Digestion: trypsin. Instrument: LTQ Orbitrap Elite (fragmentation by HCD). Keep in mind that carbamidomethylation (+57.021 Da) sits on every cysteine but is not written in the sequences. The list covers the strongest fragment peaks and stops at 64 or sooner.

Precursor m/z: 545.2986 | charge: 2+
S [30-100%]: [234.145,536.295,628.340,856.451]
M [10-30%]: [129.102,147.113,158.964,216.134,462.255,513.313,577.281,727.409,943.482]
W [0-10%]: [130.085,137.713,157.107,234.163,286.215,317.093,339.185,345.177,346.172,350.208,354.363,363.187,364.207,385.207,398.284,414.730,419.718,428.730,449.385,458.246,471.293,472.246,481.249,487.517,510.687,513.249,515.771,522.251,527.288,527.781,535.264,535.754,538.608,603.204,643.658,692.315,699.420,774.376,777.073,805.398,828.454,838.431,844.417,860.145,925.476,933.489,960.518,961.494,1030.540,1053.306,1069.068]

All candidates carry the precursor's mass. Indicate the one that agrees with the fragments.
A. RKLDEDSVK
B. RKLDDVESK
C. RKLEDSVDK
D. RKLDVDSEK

B. Ion matches (b and y): 10 for A, 17 for B, 9 for C and 12 for D.

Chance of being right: 0.99
Matched peaks:
y2 234.145
b7 856.451
parent-H2O^2 536.295
b5 628.340
y4 462.255
b8 943.482
y1 147.113
b4 513.313
y5 577.281
y1-H2O 129.102
b6 727.409
y2-H2O 216.134
b8^2 472.246
y3 363.187
y3-H2O 345.177
b7^2 428.730
a7 828.454
b8-H2O 925.476
y1-NH3 130.085
y8 933.489
y8-H2O^2 458.246
y6 692.315
y7 805.398
b3 398.284
b6^2 364.207